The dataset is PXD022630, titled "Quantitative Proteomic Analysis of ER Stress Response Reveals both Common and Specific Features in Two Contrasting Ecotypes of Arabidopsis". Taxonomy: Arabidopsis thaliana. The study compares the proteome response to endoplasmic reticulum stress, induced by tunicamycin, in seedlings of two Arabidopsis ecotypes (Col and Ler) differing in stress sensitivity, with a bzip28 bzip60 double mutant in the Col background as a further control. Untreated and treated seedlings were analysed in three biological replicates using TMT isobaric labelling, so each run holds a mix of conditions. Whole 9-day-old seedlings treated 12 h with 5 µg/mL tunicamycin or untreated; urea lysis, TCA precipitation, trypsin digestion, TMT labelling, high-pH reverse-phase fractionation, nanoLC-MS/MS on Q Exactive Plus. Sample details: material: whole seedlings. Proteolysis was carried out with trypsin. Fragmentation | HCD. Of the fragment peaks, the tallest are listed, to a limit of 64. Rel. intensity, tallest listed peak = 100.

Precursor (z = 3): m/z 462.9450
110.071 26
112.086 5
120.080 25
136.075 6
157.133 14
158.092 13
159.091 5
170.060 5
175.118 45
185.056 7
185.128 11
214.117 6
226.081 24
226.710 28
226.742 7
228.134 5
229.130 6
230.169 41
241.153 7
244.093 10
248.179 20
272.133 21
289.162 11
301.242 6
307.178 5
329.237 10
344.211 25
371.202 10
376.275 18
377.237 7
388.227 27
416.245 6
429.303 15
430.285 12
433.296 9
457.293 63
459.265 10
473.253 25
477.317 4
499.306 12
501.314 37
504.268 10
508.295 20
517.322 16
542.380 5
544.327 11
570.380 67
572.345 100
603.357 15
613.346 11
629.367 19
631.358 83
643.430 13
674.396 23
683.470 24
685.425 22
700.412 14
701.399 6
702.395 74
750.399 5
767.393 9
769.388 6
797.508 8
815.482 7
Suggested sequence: (+229.16)-VTSNALALVNR
Probability: 0.99
Other contenders: none
Modifications: a TMT 6/10/11-plex tag on the N-terminus | Formula: C57[13C]4H108N17[15N]O18 | Theoretical neutral mass: 1385.8194 Da | Explained intensity: 52% | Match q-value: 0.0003 | Precursor neutral mass: 1385.813 Da | Residues whose order the peaks leave open: none
Peak labels:
y1 +R: 175.12
y2 +N: 289.16
y3 +V: 388.23
y4 +L: 501.31
y5 +A: 572.35
y6 +L: 685.43
b1 +(+229.16)-V: 329.24
b2 +T: 430.29
b3 +S: 517.32
b4 +N: 631.36
b5 +A: 702.40
b6 +L: 815.48
y1-NH3: 158.09
y2-NH3: 272.13
y3-NH3: 371.20
b3-H2O: 499.31
b4-H2O: 613.35
a1: 301.24
a4: 603.36
a5: 674.40
int AL-CO: 157.13
int AL: 185.13
int VN: 214.12
imm(R-NH3): 112.09
whole tag: 230.17